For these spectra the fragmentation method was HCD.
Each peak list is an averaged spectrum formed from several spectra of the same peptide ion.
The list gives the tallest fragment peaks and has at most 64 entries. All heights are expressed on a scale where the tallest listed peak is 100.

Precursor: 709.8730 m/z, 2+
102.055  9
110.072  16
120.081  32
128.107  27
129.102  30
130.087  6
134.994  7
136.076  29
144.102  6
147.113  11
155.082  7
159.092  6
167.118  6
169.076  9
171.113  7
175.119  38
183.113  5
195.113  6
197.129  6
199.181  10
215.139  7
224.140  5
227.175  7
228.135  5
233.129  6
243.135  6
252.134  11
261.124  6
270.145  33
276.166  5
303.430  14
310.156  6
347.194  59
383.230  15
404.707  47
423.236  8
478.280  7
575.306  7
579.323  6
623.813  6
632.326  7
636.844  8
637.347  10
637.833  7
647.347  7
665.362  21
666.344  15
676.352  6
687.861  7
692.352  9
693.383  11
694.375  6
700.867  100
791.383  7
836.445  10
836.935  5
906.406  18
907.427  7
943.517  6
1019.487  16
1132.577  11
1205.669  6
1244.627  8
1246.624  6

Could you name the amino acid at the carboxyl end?
R (arginine).

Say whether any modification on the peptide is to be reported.
Yes, it has acetylation on the N-terminus.

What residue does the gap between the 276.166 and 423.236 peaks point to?
Spacing 147.070 -> phenylalanine (F), residue mass 147.068.

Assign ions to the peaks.
y1 175.119, y2 276.166, y3 423.236, y5 693.383, y5++ 347.194, y6++ 404.707, y9++ 575.306, y10++ 632.326, b2 270.145, b3 383.230, b10 1244.627, y5-NH3 676.352, y6-NH3 791.383, y7-NH3 906.406, y8-NH3 1019.487, y9-NH3 1132.577, y10-NH3 1246.624, y10-NH3++ 623.813, b2-H2O 252.134, a1 128.107, precursor-H2O++ 700.867, internal-LL-CO 199.181, internal-LL 227.175, internal-NL 228.135, imm(F) 120.081, y5 isotope 694.375

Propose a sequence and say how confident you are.
[Acetyl]-INLLDDNRFTR
Probability correct: 0.99

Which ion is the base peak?
The signal at m/z 700.867 is annotated precursor-H2O++: the whole peptide after loss of water.

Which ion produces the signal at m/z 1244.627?
m/z 1244.627 represents b10, namely the first 10 residues (INLLDDNRFT), charge 1+.

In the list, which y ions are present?
y1, y2, y3, y5, y6, y9 and y10.